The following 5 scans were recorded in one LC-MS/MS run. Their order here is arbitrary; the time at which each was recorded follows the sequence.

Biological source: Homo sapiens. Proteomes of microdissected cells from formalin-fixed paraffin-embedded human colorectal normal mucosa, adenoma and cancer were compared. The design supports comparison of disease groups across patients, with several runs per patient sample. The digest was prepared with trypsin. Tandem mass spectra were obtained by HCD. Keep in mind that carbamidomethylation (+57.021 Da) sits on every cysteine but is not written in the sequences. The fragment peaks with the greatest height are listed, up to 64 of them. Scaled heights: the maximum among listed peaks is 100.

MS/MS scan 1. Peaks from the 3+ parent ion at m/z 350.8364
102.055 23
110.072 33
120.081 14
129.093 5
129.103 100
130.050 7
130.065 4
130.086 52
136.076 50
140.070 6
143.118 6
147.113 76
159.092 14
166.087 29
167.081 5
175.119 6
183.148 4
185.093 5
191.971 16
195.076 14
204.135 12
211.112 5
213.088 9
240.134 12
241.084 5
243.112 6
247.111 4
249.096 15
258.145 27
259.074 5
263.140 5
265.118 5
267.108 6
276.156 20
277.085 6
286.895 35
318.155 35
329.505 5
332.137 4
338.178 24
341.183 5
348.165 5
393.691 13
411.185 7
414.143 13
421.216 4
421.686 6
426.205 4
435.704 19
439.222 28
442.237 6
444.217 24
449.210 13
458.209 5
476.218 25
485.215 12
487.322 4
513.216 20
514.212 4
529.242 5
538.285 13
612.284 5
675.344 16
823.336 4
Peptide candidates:
  VM[Oxidation]EHVYEK (0.99)
Matched peaks:
102.055  imm. E
110.072  imm. H
129.103  y1-H2O
130.086  y1-NH3
136.076  imm. Y
147.113  y1
247.111  b2
258.145  y2-H2O
259.074  int. M[Oxidation]E-H2O
263.140  int. VY
267.108  int. EH
276.156  y2
277.085  int. M[Oxidation]E
329.505  parent-CH4SO³⁺
338.178  y5²⁺
348.165  a3
393.691  y6-H2O²⁺
414.143  int. M[Oxidation]EH
421.216  y3-H2O
439.222  y3
444.217  y7-CH4SO²⁺
476.218  y7²⁺
513.216  b4
529.242  int. EHVY
538.285  y4
612.284  b5
675.344  y5
RT (min): 26.3

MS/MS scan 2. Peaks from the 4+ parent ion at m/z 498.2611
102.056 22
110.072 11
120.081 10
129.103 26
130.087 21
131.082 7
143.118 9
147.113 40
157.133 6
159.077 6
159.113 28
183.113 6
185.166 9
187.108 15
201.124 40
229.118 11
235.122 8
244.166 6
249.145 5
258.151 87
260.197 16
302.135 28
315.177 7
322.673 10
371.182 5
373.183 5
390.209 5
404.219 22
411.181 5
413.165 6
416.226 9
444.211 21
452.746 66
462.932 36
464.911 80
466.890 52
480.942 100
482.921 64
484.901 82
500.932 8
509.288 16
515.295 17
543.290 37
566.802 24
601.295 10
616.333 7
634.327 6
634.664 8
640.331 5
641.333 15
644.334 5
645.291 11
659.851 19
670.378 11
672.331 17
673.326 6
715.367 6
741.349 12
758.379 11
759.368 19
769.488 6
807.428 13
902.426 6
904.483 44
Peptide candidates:
  ASREVESVDLPHCHLIK (0.99)
Matched peaks:
102.056  imm. E
110.072  imm. H
129.103  y1-H2O
130.087  y1-NH3
131.082  a2
147.113  y1
159.077  b2
260.197  y2
302.135  int. SVD
315.177  b3
371.182  b7-H2O²⁺
373.183  int. SRE
404.219  y6²⁺
411.181  int. CHL
452.746  y7²⁺
509.288  y8²⁺
515.295  a5
543.290  b5
566.802  y9²⁺
616.333  y10²⁺
640.331  y16³⁺
644.334  a6
645.291  int. PHCHL
659.851  y11²⁺
672.331  b6
715.367  y12-H2O²⁺
741.349  b7-H2O
758.379  int. PHCHLI
759.368  b7
807.428  y6
904.483  y7
RT (min): 211.1

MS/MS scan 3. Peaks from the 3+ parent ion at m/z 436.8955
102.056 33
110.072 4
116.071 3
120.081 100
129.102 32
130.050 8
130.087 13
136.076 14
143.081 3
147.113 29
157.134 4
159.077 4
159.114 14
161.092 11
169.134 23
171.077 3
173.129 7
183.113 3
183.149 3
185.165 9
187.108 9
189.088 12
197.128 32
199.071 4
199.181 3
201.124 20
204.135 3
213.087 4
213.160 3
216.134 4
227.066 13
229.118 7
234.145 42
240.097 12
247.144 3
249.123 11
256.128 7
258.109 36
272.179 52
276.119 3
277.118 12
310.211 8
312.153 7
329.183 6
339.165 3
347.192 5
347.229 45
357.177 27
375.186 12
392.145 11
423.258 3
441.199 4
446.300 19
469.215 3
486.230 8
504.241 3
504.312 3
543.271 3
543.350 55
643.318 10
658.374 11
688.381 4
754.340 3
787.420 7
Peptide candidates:
  TSSVFEDPVISK (0.99)
Matched peaks:
102.056  imm. E
120.081  imm. F
129.102  y1-H2O
130.087  y1-NH3
147.113  y1
159.114  int. SV-CO
161.092  a2
169.134  int. PV-CO
171.077  b2-H2O
173.129  int. IS-CO
183.113  int. IS-H2O
185.165  int. VI-CO
187.108  int. SV
189.088  b2
197.128  int. PV
201.124  int. IS
213.087  int. DP
213.160  int. VI
216.134  y2-H2O
234.145  y2
247.144  int. VF
249.123  int. FE-CO
258.109  b3-H2O
272.179  y5²⁺
276.119  b3
277.118  int. FE
310.211  int. PVI
312.153  int. DPV
347.192  a4
347.229  y3
357.177  b4-H2O
375.186  b4
392.145  int. FED
441.199  int. EDPV
446.300  y4
504.241  b5-H2O
543.350  y5
658.374  y6
787.420  y7
RT (min): 109.3

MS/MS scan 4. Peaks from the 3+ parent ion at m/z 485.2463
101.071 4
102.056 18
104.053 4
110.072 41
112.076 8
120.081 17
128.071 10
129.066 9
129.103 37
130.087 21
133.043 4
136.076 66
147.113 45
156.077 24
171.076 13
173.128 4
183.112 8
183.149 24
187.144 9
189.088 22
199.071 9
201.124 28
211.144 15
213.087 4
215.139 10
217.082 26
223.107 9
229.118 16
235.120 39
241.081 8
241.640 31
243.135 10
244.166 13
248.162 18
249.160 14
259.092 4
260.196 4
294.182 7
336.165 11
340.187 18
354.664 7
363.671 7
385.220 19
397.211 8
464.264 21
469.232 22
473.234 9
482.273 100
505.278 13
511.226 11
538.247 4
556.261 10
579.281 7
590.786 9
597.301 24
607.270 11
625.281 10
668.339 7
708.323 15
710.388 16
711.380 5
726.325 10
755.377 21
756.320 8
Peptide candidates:
  PLEESSTLDPHTK (0.99)
Matched peaks:
102.056  imm. E
110.072  imm. H
129.103  y1-H2O
130.087  y1-NH3
147.113  y1
171.076  int. ST-H2O
183.149  a2
187.144  int. TL-CO
189.088  int. ST
199.071  int. ES-H2O
201.124  int. LD-CO
211.144  b2
213.087  int. DP
215.139  int. TL
217.082  int. ES
229.118  int. LD
235.120  int. PH
241.081  int. EE-H2O
241.640  y4²⁺
243.135  int. LE
248.162  y2
259.092  int. EE
336.165  int. PHT
340.187  b3
385.220  y3
397.211  y7-H2O²⁺
464.264  y4-H2O
469.232  b4
482.273  y4
538.247  b5-H2O
556.261  b5
597.301  y5
625.281  b6-H2O
710.388  y6
726.325  b7-H2O
RT (min): 57.7

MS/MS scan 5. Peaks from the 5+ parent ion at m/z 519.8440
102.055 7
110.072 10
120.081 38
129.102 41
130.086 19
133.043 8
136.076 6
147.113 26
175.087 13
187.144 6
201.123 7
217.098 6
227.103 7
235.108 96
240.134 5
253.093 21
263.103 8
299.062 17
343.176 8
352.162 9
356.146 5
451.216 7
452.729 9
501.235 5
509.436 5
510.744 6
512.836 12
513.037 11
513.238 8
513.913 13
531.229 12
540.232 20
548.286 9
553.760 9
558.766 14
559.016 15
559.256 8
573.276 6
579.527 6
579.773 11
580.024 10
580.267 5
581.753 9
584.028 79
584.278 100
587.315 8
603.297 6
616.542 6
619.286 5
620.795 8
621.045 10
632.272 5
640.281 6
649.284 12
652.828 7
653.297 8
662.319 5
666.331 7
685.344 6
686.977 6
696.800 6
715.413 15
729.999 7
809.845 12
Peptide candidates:
  DFTTREVKPEETTCSEHCLQK (0.99)
Matched peaks:
102.055  imm. E
110.072  imm. H
120.081  imm. F
129.102  y1-H2O
130.086  y1-NH3
133.043  imm. C(cam)
147.113  y1
235.108  a2
263.103  b2
343.176  y5²⁺
356.146  int. PEE
451.216  y7²⁺
531.229  y8²⁺
540.232  y13³⁺
548.286  y4
581.753  y9²⁺
632.272  y10²⁺
685.344  y5
696.800  y11²⁺
809.845  y13²⁺
RT (min): 71.0